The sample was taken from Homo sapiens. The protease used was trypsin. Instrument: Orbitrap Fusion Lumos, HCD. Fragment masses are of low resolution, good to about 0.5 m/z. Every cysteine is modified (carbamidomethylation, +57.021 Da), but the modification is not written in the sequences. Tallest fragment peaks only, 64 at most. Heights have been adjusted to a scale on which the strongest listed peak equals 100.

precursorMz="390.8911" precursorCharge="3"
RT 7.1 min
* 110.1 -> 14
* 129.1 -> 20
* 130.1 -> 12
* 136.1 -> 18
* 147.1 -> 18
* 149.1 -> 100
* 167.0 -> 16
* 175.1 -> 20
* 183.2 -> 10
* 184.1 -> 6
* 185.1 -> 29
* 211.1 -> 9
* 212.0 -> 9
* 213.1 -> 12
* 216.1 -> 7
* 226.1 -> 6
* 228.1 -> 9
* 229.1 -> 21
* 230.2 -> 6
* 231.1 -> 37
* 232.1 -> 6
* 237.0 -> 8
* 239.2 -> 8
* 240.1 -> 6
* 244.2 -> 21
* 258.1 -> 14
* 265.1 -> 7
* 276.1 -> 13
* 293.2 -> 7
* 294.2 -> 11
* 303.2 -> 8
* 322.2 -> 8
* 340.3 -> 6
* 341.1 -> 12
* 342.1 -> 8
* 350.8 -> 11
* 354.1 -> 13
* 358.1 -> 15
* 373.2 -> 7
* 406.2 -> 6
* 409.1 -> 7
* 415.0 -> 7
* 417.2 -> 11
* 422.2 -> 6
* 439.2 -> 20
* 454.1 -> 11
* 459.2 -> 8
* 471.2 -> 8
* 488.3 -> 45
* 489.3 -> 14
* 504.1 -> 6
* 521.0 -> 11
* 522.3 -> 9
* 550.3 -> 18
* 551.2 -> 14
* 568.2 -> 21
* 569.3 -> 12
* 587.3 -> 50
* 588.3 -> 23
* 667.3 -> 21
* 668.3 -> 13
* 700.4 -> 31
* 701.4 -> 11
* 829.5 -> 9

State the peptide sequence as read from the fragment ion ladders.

With a charge of 3+, the precursor at m/z 390.8911 amounts to 1169.651 Da as a neutral molecule.

Take water plus a proton (19.018) as the start and read the y series from the C-terminus:
y1 175.1: +156.1 = R
y2 303.2: +128.1 = K/Q
y3 417.2: +114.0 = N
y4 488.3: +71.1 = A
y5 587.3: +99.0 = V
y6 700.4: +113.1 = L/I
y7 829.5: +129.1 = E
Spacing between the final y ion and MH+: 341.2 = an open gap

Reading from the N-terminal end, the b series starts at a proton (1.007):
b2 228.1: +227.1 = possibly A + R, or K/Q + V, or L/I + N
b4 471.2: +243.1 = possibly D + K/Q, or E + N, or G + W, or R + S

The complement of y 829.5 lies 114.1 from b 228.1: N

So far the sequence reads {227.1}NELVAN(K/Q)R, with masses in place of the unread parts. Read L as L or I.

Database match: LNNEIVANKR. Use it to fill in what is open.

227.1: LN, 227.127 by calculation
The peptide's calculated mass is 1169.652 Da.

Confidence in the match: 99%
Peak labels:
175.1  y1
211.1  b2-NH3
228.1  b2
294.2  y5++
303.2  y2
350.8  y6++
406.2  y7-H2O++
417.2  y3
454.1  b4-NH3
471.2  b4
488.3  y4
489.3  y4 iso1
587.3  y5
588.3  y5 iso1
700.4  y6
701.4  y6 iso1
829.5  y7